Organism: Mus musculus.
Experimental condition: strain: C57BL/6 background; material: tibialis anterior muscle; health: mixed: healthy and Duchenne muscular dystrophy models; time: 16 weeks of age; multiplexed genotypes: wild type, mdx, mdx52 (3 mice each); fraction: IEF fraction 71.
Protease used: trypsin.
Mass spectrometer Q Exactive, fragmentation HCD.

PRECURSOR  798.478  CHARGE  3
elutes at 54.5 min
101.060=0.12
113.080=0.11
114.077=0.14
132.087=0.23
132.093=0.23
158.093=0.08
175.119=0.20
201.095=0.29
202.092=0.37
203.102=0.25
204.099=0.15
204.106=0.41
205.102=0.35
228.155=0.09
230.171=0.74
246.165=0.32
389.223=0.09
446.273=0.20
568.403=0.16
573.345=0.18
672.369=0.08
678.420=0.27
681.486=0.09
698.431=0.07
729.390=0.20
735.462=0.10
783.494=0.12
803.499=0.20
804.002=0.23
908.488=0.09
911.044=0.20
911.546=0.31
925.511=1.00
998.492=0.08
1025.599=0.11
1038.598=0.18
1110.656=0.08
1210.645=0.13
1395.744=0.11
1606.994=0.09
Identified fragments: none made
Candidate: not identified
Precursor neutral mass: 2392.412 Da